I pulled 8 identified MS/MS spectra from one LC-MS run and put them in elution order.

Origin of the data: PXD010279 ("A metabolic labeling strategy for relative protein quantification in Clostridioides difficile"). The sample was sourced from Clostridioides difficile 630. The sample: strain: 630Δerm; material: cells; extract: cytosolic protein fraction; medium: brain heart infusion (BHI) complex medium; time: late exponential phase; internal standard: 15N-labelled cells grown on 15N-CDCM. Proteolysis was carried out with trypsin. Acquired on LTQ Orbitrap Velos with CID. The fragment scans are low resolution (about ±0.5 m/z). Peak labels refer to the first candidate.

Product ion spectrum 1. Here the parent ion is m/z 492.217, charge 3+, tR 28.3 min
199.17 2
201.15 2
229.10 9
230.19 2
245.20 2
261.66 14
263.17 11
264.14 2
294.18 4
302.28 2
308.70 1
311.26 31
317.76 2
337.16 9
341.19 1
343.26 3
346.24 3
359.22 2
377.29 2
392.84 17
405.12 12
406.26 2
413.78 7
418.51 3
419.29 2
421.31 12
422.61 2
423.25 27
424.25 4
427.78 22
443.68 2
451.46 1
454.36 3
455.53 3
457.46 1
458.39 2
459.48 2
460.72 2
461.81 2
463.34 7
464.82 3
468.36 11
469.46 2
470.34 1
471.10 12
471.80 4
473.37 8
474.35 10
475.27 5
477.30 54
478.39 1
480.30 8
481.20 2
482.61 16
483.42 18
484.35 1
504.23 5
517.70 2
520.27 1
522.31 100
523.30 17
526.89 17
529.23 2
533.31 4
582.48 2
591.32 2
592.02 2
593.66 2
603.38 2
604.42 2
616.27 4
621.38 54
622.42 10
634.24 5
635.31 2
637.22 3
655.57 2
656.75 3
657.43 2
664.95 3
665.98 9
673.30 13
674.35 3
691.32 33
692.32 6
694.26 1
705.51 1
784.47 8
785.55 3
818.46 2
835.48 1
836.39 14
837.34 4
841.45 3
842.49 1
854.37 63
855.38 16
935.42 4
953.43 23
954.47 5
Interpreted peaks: 294.18 is y2 +M[+15.9949]K, 423.25 is y3 +E, 522.31 is y4 +V, 261.66 is y4(2+), 621.38 is y5 +V, 311.26 is y5(2+), 784.47 is y6 +Y, 392.84 is y6(2+), 841.45 is y7 +G, 421.31 is y7(2+), 471.80 is y8(2+) +T, 665.98 is y12(2+), 533.31 is b6, 634.24 is b7 +T, 691.32 is b8 +G, 346.24 is b8(2+), 854.37 is b9 +Y, 427.78 is b9(2+), 953.43 is b10 +V, 477.30 is b10(2+), 526.89 is b11(2+) +V, 664.95 is b13(2+) +EM[+15.9949], 603.38 is y5-18, 616.27 is b7-18, 673.30 is b8-18, 337.16 is b8-18(2+), 836.39 is b9-18, 935.42 is b10-18, 468.36 is b10-18(2+), 424.25 is y3 13C, 523.30 is y4 13C, 622.42 is y5 13C, 635.31 is b7 13C, 674.35 is b8-18 13C, 692.32 is b8 13C, 785.55 is y6 13C, 837.34 is b9-18 13C, 842.49 is y7 13C, 855.38 is b9 13C, 954.47 is b10 13C
Suggested sequence: SGGSEDTGYVVEM[+15.9949]K
Conf.: 99%
Other contenders: none
Bonds covered: 9 of 13
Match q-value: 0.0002
Residues the ladder does not order: S1-G2, G3-D6

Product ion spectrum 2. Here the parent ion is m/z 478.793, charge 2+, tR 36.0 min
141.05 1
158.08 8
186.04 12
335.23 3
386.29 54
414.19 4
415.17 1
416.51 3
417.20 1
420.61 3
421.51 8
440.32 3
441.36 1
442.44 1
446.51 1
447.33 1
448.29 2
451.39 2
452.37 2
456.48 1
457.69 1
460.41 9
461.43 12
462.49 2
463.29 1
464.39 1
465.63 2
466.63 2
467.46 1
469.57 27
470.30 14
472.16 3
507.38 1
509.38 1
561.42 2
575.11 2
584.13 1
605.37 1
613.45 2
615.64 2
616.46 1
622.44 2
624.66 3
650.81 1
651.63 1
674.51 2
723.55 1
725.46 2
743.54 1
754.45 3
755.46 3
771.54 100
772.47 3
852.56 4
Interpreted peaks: 335.23 is y3 +TSK, 448.29 is y4 +L, 771.54 is y7 +PIL, 386.29 is y7(2+), 186.04 is b2 +NA, 622.44 is b6, 754.45 is y7-17, 158.08 is a2, 469.57 is prec-18(2+), 772.47 is y7 13C
Suggested sequence: NAPILLTSK
Conf.: 99%
Other contenders: none
Bonds covered: 3 of 8
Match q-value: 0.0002
Residues the ladder does not order: N1-A2, P3-L5, T7-K9

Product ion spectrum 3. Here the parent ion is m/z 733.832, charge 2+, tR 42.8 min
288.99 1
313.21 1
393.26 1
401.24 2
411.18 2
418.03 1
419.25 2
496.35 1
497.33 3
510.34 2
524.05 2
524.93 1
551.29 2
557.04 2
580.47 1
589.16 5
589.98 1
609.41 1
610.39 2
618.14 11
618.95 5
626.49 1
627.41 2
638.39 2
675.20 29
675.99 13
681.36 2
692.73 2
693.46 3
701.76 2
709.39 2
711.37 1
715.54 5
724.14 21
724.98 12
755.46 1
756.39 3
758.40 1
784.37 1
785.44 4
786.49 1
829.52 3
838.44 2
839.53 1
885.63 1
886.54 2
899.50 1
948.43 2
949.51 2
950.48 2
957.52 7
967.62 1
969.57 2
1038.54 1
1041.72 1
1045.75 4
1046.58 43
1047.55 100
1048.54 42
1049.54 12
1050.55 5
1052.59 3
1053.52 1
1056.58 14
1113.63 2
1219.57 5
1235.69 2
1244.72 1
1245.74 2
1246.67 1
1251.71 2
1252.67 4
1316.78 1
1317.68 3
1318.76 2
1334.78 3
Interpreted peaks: 411.18 is y3 +YDN, 510.34 is y4 +V, 829.52 is b8, 957.52 is b9 +Q, 1056.58 is b10 +V, 1219.57 is b11 +Y, 1334.78 is b12 +D, 1317.68 is b12-17, 1318.76 is b12-17 13C
Suggested sequence: VLTGEEEAQVYDN
Conf.: 90%
Other contenders: none
Bonds covered: 5 of 12
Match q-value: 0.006
Residues the ladder does not order: V1-A8

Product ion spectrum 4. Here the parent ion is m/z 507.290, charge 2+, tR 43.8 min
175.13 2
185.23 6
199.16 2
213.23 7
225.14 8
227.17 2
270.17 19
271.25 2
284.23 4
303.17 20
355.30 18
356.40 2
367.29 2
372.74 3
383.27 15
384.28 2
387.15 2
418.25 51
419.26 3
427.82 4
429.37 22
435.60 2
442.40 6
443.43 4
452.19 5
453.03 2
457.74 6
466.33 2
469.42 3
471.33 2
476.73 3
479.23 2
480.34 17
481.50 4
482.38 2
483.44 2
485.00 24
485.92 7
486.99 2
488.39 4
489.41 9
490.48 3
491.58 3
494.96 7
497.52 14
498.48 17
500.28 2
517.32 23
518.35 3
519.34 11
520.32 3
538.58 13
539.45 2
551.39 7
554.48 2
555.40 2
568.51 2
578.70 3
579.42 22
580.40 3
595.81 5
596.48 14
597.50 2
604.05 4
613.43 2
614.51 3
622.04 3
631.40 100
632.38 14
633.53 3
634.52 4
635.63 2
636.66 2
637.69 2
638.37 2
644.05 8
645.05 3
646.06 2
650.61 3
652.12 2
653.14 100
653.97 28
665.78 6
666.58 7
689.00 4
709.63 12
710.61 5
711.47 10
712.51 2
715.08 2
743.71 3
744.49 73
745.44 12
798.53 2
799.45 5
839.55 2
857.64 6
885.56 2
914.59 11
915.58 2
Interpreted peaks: 175.13 is y1 +R, 303.17 is y3 +GA, 418.25 is y4 +D, 517.32 is y5 +V, 631.40 is y6 +N, 744.49 is y7 +L, 857.64 is y8 +I, 429.37 is y8(2+), 914.59 is y9 +G, 270.17 is b3 +VGI, 383.27 is b4 +L, 596.48 is b6 +NV, 711.47 is b7 +D, 500.28 is y5-17, 613.43 is y6-18, 480.34 is b5-17, 579.42 is b6-17, 355.30 is a4, 498.48 is prec-18(2+), 384.28 is b4 13C, 419.26 is y4 13C, 481.50 is b5-17 13C, 518.35 is y5 13C, 580.40 is b6-17 13C, 597.50 is b6 13C, 632.38 is y6 13C, 712.51 is b7 13C, 745.44 is y7 13C, 915.58 is y9 13C
Suggested sequence: VGILNVDGAR
Conf.: 99%
Other contenders: none
Bonds covered: 8 of 9
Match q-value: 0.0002
Residues the ladder does not order: G8-A9

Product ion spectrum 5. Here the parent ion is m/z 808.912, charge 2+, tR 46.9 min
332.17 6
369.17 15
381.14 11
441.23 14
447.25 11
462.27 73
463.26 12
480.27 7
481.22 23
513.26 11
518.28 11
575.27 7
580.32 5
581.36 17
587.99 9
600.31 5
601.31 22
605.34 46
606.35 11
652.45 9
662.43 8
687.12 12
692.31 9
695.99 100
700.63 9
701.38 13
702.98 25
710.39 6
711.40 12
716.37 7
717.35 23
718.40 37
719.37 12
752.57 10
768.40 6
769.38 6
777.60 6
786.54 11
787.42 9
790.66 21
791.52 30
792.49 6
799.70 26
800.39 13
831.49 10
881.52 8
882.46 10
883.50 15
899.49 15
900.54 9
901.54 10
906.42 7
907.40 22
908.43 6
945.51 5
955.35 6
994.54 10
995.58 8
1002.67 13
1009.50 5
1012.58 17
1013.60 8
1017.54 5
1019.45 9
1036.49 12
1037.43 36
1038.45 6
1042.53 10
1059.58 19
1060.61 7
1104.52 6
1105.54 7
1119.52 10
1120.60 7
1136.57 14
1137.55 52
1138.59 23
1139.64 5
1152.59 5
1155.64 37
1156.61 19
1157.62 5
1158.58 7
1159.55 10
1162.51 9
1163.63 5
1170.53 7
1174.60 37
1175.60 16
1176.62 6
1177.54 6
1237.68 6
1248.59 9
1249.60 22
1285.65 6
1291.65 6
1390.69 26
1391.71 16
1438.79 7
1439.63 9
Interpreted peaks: 462.27 is y4, 575.27 is y5 +L, 662.43 is y6 +S, 790.66 is y7 +Q, 1162.51 is y10 +ENE, 1291.65 is y11 +E, 702.98 is y12(2+) +L, 752.57 is y13(2+) +V, 955.35 is b8, 1042.53 is b9 +S, 1155.64 is b10 +L, 901.54 is y8-18, 1137.55 is b10-18, 463.26 is y4 13C, 1156.61 is b10 13C, 1163.63 is y10 13C
Suggested sequence: IVLEENEQSLPMSK
Conf.: 99%
Other contenders: none
Bonds covered: 8 of 13
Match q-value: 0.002
Residues the ladder does not order: E5-E7, P11-K14

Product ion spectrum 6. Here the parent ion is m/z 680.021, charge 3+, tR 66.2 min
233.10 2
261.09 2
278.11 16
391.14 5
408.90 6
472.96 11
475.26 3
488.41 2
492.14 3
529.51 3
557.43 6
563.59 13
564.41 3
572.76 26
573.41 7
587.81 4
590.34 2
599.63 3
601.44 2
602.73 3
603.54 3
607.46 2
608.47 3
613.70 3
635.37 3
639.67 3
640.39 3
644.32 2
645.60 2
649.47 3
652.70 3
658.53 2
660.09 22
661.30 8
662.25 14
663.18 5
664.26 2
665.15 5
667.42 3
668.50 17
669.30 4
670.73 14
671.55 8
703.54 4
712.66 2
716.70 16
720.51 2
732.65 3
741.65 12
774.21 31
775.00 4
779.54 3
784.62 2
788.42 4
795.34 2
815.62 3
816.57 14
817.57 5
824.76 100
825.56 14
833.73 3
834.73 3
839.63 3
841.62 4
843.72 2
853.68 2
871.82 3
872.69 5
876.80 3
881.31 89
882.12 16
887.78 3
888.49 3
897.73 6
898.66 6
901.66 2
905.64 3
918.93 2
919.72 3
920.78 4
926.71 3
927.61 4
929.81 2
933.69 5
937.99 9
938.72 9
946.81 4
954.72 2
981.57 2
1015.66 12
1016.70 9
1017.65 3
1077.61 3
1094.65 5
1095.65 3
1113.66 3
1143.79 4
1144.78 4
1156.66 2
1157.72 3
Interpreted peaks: 563.59 is y5, 662.25 is y6 +V, 816.57 is y8 +PG, 472.96 is y9(2+) +K, 660.09 is y12(2+) +NFI, 716.70 is y13(2+) +I, 774.21 is y14(2+) +D, 824.76 is y15(2+) +T, 881.31 is y16(2+) +I, 937.99 is y17(2+) +N, 278.11 is b2 +YN, 607.46 is b5 +ITD, 720.51 is b6 +I, 981.57 is b8 +NF, 1094.65 is b9 +I, 564.41 is y5 13C, 663.18 is y6 13C, 817.57 is y8 13C, 1095.65 is b9 13C
Suggested sequence: YNITDINFIKPGVGETTR
Conf.: 99%
Other contenders: none
Bonds covered: 11 of 17
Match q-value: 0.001
Residues the ladder does not order: N7-F8, P11-G12, G14-R18

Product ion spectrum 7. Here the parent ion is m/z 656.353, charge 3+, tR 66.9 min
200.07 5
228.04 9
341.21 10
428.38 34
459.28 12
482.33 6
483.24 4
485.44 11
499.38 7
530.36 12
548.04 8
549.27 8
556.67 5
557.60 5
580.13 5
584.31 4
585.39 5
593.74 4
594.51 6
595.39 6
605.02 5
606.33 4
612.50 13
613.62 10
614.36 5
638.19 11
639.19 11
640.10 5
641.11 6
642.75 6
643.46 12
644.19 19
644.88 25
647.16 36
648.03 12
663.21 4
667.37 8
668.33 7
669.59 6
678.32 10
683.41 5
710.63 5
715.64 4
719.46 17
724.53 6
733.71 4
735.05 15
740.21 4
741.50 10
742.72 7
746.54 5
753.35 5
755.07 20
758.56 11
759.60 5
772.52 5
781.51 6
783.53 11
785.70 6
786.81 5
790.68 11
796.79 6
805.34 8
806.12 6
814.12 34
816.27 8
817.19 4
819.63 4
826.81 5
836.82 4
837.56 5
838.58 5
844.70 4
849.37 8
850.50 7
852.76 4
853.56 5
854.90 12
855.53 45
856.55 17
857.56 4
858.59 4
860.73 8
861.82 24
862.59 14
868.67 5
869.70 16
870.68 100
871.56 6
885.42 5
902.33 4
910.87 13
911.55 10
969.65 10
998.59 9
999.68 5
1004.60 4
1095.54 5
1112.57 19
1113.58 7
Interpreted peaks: 459.28 is y4, 530.36 is y5 +A, 643.46 is y6 +L, 758.56 is y7 +D, 855.53 is y8 +P, 428.38 is y8(2+), 969.65 is y9 +N, 485.44 is y9(2+), 678.32 is y12(2+) +EEQ, 735.05 is y13(2+) +I, 814.12 is y15(2+) +GT, 870.68 is y16(2+) +L, 228.04 is b2 +NI, 341.21 is b3 +L, 499.38 is b5 +GT, 612.50 is b6 +I, 741.50 is b7 +E, 998.59 is b9 +EQ, 1112.57 is b10 +N, 719.46 is b13(2+) +PDL, 755.07 is b14(2+) +A, 790.68 is b15(2+) +A, 854.90 is b16(2+) +Q, 910.87 is b17(2+) +I, 837.56 is y8-18, 482.33 is b5-17, 595.39 is b6-17, 548.04 is b10-18(2+), 759.60 is y7 13C, 856.55 is y8 13C, 999.68 is b9 13C, 1113.58 is b10 13C
Suggested sequence: NILGTIEEQNPDLAAQIK
Conf.: 99%
Other contenders: none
Bonds covered: 14 of 17
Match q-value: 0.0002
Residues the ladder does not order: N1-I2, G4-T5, E8-Q9

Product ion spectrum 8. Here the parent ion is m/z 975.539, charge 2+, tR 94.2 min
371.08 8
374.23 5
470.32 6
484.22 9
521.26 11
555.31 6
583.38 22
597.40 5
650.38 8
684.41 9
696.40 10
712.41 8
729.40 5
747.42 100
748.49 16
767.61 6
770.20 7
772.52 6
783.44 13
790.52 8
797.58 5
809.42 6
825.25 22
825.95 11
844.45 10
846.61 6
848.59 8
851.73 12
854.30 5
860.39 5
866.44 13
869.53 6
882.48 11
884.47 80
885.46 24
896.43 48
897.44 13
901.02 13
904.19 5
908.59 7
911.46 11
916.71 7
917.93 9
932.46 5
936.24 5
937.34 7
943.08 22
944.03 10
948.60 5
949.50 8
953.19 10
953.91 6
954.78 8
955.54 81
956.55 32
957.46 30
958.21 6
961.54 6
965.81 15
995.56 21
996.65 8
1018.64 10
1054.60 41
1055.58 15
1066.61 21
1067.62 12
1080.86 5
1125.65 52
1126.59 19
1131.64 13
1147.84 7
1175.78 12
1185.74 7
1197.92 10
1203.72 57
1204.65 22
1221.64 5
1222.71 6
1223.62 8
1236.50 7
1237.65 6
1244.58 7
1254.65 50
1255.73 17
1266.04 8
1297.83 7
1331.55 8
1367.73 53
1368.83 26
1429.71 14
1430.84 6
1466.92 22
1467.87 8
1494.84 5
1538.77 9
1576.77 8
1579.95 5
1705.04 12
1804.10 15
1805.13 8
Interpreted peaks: 374.23 is y4, 521.26 is y5 +F, 650.38 is y6 +E, 747.42 is y7 +P, 884.47 is y8 +H, 955.54 is y9 +A, 1054.60 is y10 +V, 1125.65 is y11 +A, 1254.65 is y12 +E, 1367.73 is y13 +L, 684.41 is y13(2+), 1466.92 is y14 +V, 1579.95 is y15 +L, 790.52 is y15(2+), 825.95 is y16(2+) +A, 882.48 is y17(2+) +I, 371.08 is b4, 484.22 is b5 +L, 583.38 is b6 +V, 696.40 is b7 +L, 896.43 is b9 +EA, 995.56 is b10 +V, 1066.61 is b11 +A, 1203.72 is b12 +H, 1429.71 is b14 +PE, 1576.77 is b15 +F, 1705.04 is b17 +GA, 1804.10 is b18 +V, 729.40 is y7-18, 866.44 is y8-18, 1185.74 is b12-18, 555.31 is a6, 797.58 is a8, 748.49 is y7 13C, 885.46 is y8 13C, 897.44 is b9 13C, 956.55 is y9 13C, 996.65 is b10 13C, 1055.58 is y10 13C, 1067.62 is b11 13C, 1126.59 is y11 13C, 1204.65 is b12 13C, 1255.73 is y12 13C, 1368.83 is y13 13C, 1430.84 is b14 13C, 1467.87 is y14 13C, 1805.13 is b18 13C
Suggested sequence: DAIALVLEAVAHPEFGAVK
Conf.: 99%
Other contenders: none
Bonds covered: 16 of 18
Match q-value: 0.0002
Residues the ladder does not order: D1-A2, G16-A17